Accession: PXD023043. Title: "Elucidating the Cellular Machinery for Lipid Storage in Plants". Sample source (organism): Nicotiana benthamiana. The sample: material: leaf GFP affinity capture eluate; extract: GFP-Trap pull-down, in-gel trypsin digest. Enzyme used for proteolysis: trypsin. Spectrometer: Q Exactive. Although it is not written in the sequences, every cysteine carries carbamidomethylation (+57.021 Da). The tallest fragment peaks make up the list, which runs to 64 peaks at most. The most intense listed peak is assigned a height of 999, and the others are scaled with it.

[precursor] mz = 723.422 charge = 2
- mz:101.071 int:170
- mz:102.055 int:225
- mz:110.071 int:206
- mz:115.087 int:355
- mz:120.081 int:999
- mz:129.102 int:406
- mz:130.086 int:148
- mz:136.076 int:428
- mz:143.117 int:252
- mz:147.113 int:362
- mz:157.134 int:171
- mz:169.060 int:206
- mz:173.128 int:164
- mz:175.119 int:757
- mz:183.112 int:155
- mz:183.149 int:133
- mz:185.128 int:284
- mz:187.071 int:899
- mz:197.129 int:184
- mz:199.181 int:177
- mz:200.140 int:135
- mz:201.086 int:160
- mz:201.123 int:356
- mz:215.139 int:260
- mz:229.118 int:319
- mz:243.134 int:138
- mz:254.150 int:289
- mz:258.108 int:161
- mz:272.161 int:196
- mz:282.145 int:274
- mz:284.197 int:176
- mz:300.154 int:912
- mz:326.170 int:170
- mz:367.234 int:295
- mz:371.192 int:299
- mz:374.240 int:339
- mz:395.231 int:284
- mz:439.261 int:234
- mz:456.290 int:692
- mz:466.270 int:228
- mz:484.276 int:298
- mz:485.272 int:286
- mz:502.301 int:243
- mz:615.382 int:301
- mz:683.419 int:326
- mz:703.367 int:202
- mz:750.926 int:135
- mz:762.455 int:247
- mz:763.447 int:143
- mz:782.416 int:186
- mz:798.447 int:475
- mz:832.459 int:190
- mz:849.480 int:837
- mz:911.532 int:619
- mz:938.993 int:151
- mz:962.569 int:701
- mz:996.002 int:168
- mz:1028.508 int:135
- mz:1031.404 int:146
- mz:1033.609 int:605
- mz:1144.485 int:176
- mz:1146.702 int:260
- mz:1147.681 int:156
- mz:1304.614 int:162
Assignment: EGLLALSFIQNLK (99%)
Modifications: none
Molecular formula: C67H112N16O19
Explained intensity: 55%
Observed mass: 1444.829 Da
Residues the ladder does not order: E1-G2, N11-L12
Peak labels: imm Q at 101.071 | a1 at 102.055 | imm F at 120.081 | y1-H2O at 129.102 | y1-NH3 at 130.086 | y1 at 147.113 | internal LA-CO at 157.134 | b2-H2O at 169.060 | internal LS-CO at 173.128 | internal LS-H2O at 183.112 | internal LA at 185.128 | b2 at 187.071 | internal LS at 201.123 | a3 at 272.161 | b3-H2O at 282.145 | internal GLL at 284.197 | b3 at 300.154 | y3 at 374.240 | b4-H2O at 395.231 | b5-H2O at 466.270 | b5 at 484.276 | y4-NH3 at 485.272 | y4 at 502.301 | y5 at 615.382 | y6 at 762.455 | y7-NH3 at 832.459 | y7 at 849.480 | y8 at 962.569 | y9 at 1033.609 | y10 at 1146.702